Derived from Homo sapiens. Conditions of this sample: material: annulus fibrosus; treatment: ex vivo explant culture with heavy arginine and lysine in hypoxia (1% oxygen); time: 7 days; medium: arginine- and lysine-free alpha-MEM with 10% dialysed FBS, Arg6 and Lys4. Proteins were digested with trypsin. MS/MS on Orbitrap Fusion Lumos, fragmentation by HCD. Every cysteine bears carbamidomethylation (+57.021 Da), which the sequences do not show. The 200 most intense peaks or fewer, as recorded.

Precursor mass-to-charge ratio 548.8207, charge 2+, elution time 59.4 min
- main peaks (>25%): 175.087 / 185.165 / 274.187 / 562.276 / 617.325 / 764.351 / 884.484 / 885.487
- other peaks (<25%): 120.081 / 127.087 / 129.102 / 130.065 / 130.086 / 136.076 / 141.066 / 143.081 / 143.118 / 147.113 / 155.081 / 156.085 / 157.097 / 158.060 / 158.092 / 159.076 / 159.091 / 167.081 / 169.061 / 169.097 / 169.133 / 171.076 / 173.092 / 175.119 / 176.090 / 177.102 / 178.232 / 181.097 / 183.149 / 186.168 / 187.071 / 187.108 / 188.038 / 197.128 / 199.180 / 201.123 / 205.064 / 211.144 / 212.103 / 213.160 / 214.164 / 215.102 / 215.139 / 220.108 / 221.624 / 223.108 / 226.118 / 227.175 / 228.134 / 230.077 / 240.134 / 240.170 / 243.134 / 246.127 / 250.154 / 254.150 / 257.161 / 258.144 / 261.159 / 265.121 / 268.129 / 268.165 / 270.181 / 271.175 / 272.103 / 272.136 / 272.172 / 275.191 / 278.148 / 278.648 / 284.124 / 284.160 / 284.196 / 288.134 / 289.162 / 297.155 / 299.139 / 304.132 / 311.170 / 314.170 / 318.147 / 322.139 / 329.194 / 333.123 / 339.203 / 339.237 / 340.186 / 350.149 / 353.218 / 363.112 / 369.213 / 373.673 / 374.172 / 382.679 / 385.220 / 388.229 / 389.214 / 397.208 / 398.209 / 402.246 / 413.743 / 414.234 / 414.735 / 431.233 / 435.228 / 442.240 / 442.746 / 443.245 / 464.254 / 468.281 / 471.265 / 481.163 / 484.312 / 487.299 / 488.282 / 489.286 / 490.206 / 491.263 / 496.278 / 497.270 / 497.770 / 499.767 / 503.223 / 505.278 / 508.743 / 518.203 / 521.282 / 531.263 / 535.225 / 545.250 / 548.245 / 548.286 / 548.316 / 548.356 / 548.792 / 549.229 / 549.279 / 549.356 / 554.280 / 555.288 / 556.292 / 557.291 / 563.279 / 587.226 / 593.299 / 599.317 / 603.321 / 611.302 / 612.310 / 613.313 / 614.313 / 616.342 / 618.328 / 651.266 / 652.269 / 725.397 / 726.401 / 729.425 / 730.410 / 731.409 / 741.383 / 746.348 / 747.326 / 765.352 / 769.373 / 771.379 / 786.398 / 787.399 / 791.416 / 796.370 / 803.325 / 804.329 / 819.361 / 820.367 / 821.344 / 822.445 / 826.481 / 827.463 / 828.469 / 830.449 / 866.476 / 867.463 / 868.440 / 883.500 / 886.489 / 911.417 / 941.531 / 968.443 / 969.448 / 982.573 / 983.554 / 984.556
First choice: IVGPLEVN(+0.98)VR 99%
Modifications: deamidation on N8
Formula: C49H85N13O15
Calculated monoisotopic mass: 1095.6288 Da
Error: -1.8 ppm
Matched intensity: 49%
Backbone bonds with an ion: 9 of 9
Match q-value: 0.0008
Taxon: Homo sapiens
Neutral mass: 1095.627 Da
Order not shown by the fragments: none
Annotated peaks: 127.087 = GP-CO internal, 129.102 = VG-CO internal, 155.081 = GP internal, 156.085 = GP internal iso1, 157.097 = VG internal, 158.092 = y(1)-NH3, 175.119 = y(1), 183.149 = PL-CO internal, 185.165 = a(2), 186.168 = a(2) iso1, 187.108 = VN(+0.98)-CO internal, 211.144 = PL internal, 213.160 = b(2), 214.164 = b(2) iso1, 215.102 = VN(+0.98) internal, 215.139 = LE-CO internal, 243.134 = LE internal, 254.150 = VGP internal, 257.161 = y(2)-NH3, 268.165 = GPL internal, 270.181 = b(3), 274.187 = y(2), 275.191 = y(2) iso1, 314.170 = VN(+0.98)V internal, 340.186 = PLE internal, 389.214 = y(3), 397.208 = GPLE internal, 398.209 = GPLE internal iso1, 414.234 = y(7)++, 414.735 = y(7)++ iso1, 488.282 = y(4), 489.286 = y(4) iso1, 554.280 = PLEVN(+0.98) internal, 599.317 = y(5)-H2O, 617.325 = y(5), 618.328 = y(5) iso1, 730.410 = y(6), 731.409 = y(6) iso1, 827.463 = y(7), 828.469 = y(7) iso1, 866.476 = y(8)-H2O, 867.463 = y(8)-NH3, 884.484 = y(8), 885.487 = y(8) iso1, 886.489 = y(8) iso2, 983.554 = y(9), 984.556 = y(9) iso1